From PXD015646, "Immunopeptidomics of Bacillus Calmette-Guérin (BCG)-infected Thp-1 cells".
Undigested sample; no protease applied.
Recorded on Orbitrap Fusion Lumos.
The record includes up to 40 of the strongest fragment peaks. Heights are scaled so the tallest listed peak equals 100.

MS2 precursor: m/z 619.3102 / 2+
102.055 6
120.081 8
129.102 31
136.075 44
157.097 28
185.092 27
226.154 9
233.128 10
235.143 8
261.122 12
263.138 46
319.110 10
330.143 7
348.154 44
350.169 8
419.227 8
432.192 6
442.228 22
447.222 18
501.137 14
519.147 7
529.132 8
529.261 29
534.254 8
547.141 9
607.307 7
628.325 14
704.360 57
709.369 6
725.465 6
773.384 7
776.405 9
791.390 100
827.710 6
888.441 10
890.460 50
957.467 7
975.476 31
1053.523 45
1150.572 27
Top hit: SPYVSPKESPF
Match confidence: 0.99
Close rivals: n/a
Monoisotopic mass: 1236.6027 Da; Cleavages seen: 8 of 10; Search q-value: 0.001; Neutral mass: 1236.606 Da
Labelled peaks: Imm-E (102.055) | Imm-F (120.081) | Imm-Y (136.075) | a2 (157.097) | b2 (185.092) | int(PK) (226.154) | int(PY-28) (233.128) | int(PY) (261.122) | y2 (263.138) | b3-18 (330.143) | b3 (348.154) | y3 (350.169) | a4 (419.227) | int(SPKE) (442.228) | b4 (447.222) | b5 (534.254) | y5 (607.307) | y6 (704.360) | y7-18 (773.384) | y7 (791.390) | b8 (888.441) | y8 (890.460) | b9-18 (957.467) | b9 (975.476) | y9 (1053.523) | y10 (1150.572)